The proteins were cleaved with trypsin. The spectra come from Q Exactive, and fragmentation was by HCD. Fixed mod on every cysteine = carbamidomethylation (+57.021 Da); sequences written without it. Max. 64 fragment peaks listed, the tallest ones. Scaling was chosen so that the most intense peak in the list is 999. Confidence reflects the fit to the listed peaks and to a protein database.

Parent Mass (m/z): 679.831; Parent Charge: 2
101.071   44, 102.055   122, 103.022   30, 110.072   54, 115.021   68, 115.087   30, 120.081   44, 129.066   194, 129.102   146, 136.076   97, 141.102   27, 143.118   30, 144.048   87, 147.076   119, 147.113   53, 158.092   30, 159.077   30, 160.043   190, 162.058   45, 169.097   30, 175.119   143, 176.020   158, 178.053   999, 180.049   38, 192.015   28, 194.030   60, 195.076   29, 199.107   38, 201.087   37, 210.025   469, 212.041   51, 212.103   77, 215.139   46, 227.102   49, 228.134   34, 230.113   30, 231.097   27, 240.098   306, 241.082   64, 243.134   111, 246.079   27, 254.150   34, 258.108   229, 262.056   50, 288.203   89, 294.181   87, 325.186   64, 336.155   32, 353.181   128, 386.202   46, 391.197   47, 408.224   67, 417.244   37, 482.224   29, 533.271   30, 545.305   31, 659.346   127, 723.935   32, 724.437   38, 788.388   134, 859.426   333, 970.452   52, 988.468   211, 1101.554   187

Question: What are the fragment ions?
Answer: 859.426 is y(7), 240.098 is b(2)-18, 258.108 is b(2), 988.468 is y(8), 1101.554 is y(9), 175.119 is y(1), 788.388 is y(6), 353.181 is b(3)-18, 659.346 is y(5), 102.055 is a(1), 288.203 is y(2), 241.082 is b(2)-17, 970.452 is y(8)-18, 101.071 is imm Q, 417.244 is y(3), 545.305 is y(4), 158.092 is y(1)-17, 230.113 is a(2), 482.224 is b(4)-18

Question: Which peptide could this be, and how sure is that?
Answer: {"EQLEAENQELR": "near certain"}

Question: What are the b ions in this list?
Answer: b2.

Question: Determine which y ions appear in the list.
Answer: y1, y2, y3, y4, y5, y6, y7, y8 and y9.

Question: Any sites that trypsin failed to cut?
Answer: No, none.